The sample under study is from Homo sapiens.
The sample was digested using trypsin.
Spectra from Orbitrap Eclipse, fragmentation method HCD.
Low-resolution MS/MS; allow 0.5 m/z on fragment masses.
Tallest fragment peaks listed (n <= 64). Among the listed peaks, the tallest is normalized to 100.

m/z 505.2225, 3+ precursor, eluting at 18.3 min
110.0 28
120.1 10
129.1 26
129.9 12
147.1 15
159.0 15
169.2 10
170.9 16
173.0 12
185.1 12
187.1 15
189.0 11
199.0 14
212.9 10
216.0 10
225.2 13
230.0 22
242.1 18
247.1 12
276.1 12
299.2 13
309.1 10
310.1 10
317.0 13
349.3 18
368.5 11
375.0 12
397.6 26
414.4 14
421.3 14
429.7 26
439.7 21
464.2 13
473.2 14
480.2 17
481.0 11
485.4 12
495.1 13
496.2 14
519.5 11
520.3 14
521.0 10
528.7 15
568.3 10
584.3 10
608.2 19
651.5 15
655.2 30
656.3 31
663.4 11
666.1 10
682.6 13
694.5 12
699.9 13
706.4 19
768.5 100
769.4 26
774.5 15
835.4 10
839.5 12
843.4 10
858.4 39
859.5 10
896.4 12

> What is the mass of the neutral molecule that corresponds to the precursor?
From (m/z − 1.00728) × 3 we get 1512.646 Da.

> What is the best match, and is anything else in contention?
1. GASELPTPC[+57.0215]HEC[+57.0215]R, 99%

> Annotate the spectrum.
y3 = 464.2, y6 = 858.4, y6++ = 429.7, y7++ = 480.2, y8++ = 528.7, b2 = 129.1, b3 = 216.0, b7 = 656.3, immonium H = 110.0, y6 isotope = 859.5

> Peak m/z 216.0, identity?
What appears at m/z 216.0 is b3, namely the first 3 residues (GAS), charge 1+.

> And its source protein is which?
Diphthine methyltransferase (DPH7, Q9BTV6), residues 369 to 381.

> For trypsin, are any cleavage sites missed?
The peptide contains none.

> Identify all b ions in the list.
b2, b3 and b7.